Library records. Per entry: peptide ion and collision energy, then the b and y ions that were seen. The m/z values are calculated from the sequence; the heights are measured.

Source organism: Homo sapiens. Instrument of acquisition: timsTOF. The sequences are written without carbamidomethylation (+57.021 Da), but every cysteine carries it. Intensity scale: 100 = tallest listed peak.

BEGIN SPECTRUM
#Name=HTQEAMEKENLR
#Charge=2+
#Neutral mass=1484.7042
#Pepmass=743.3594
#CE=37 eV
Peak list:
1. m=367.172;h=100 [b3]
2. m=402.246;h=41 [y3]
3. m=496.215;h=92 [b4]
4. m=531.289;h=45 [y4]
5. m=567.252;h=65 [b5]
6. m=659.383;h=70 [y5]
7. m=698.293;h=61 [b6]
8. m=788.426;h=43 [y6]
9. m=827.335;h=66 [b7]
10. m=919.467;h=70 [y7]
11. m=955.430;h=66 [b8]
12. m=990.504;h=31 [y8]
13. m=1119.546;h=62 [y9]
14. m=1247.605;h=59 [y10]
15. m=1311.600;h=46 [b11]
16. m=1348.653;h=69 [y11]
END SPECTRUM

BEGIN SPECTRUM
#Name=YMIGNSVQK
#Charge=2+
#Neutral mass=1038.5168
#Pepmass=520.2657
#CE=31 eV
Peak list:
1. m=275.171;h=50 [y2]
2. m=295.111;h=74 [b2]
3. m=374.240;h=55 [y3]
4. m=461.272;h=54 [y4]
5. m=575.315;h=29 [y5]
6. m=632.336;h=77 [y6]
7. m=745.420;h=100 [y7]
8. m=876.461;h=31 [y8]
END SPECTRUM

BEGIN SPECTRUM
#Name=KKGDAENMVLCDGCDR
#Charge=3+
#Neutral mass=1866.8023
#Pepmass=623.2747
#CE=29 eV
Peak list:
1. m=372.188;h=50 [b7²⁺]
2. m=391.631;h=59 [y6²⁺]
3. m=429.246;h=32 [b4]
4. m=437.708;h=58 [b8²⁺]
5. m=448.173;h=49 [y7²⁺]
6. m=487.242;h=91 [b9²⁺]
7. m=500.283;h=39 [b5]
8. m=507.198;h=40 [y4]
9. m=543.784;h=100 [b10²⁺]
10. m=563.228;h=57 [y9²⁺]
11. m=620.249;h=31 [y10²⁺]
12. m=622.225;h=49 [y5]
13. m=623.800;h=59 [b11²⁺]
14. m=629.325;h=65 [b6]
15. m=681.313;h=90 [b12²⁺]
16. m=709.824;h=27 [b13²⁺]
17. m=743.368;h=59 [b7]
18. m=782.256;h=62 [y6]
19. m=874.409;h=60 [b8]
20. m=895.340;h=84 [y7]
21. m=973.477;h=16 [b9]
22. m=994.408;h=26 [y8]
23. m=1086.561;h=15 [b10]
24. m=1125.449;h=16 [y9]
END SPECTRUM

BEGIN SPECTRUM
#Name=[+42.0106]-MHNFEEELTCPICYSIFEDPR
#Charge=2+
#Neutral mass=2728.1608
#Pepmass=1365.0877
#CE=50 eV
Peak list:
1. m=272.172;h=100 [y2]
2. m=425.160;h=93 [b3]
3. m=959.356;h=38 [b7]
4. m=1072.440;h=55 [b8]
5. m=1173.488;h=64 [b9]
6. m=1333.519;h=67 [b10]
7. m=1556.687;h=40 [y12]
END SPECTRUM

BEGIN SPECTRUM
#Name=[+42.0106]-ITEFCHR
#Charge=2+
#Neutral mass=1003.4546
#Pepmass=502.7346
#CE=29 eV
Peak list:
1. m=312.178;h=9 [y2]
2. m=386.192;h=18 [b3]
3. m=472.209;h=17 [y3]
4. m=533.261;h=10 [b4]
5. m=619.277;h=23 [y4]
6. m=748.320;h=100 [y5]
7. m=849.367;h=67 [y6]
END SPECTRUM

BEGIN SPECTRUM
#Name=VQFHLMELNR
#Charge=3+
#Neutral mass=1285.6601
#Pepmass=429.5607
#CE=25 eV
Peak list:
1. m=289.162;h=50 [y2]
2. m=402.246;h=42 [y3]
3. m=456.740;h=65 [y7²⁺]
4. m=512.262;h=42 [b4]
5. m=530.274;h=38 [y8²⁺]
6. m=531.289;h=57 [y4]
7. m=594.303;h=44 [y9²⁺]
8. m=625.346;h=45 [b5]
9. m=662.329;h=40 [y5]
10. m=775.413;h=100 [y6]
11. m=912.472;h=30 [y7]
END SPECTRUM

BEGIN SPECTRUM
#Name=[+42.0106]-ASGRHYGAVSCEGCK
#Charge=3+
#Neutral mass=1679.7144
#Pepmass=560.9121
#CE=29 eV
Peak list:
1. m=421.699;h=100 [b8²⁺]
2. m=471.233;h=72 [b9²⁺]
3. m=484.202;h=58 [y9²⁺]
4. m=493.208;h=92 [y4]
5. m=514.749;h=66 [b10²⁺]
6. m=653.238;h=25 [y5]
7. m=712.314;h=72 [y12²⁺]
8. m=740.270;h=36 [y6]
9. m=740.825;h=55 [y13²⁺]
10. m=839.339;h=28 [y7]
11. m=842.390;h=27 [b8]
12. m=1028.491;h=53 [b10]
END SPECTRUM

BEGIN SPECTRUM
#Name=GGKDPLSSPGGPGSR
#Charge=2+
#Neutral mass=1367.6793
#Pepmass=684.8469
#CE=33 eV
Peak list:
1. m=358.172;h=100 [b4]
2. m=416.225;h=45 [y4]
3. m=473.247;h=68 [y5]
4. m=568.309;h=42 [b6]
5. m=627.321;h=31 [y7]
6. m=655.341;h=45 [b7]
7. m=714.353;h=68 [y8]
8. m=742.373;h=37 [b8]
9. m=801.385;h=27 [y9]
10. m=914.469;h=26 [y10]
11. m=953.469;h=54 [b11]
12. m=1011.522;h=89 [y11]
13. m=1126.549;h=23 [y12]
END SPECTRUM

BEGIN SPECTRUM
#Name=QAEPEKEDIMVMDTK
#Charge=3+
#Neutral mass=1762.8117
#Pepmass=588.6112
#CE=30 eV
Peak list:
1. m=124.584;h=10 [y2²⁺]
2. m=248.160;h=81 [y2]
3. m=329.146;h=49 [b3]
4. m=363.187;h=29 [y3]
5. m=494.228;h=25 [y4]
6. m=555.241;h=49 [b5]
7. m=593.296;h=100 [y5]
8. m=605.296;h=50 [y10²⁺]
9. m=683.336;h=54 [b6]
10. m=718.344;h=81 [y12²⁺]
11. m=724.337;h=54 [y6]
12. m=782.865;h=77 [y13²⁺]
13. m=812.378;h=39 [b7]
14. m=818.384;h=60 [y14²⁺]
15. m=837.421;h=38 [y7]
16. m=927.405;h=21 [b8]
17. m=952.448;h=18 [y8]
18. m=1040.490;h=22 [b9]
19. m=1081.490;h=34 [y9]
20. m=1338.628;h=66 [y11]
END SPECTRUM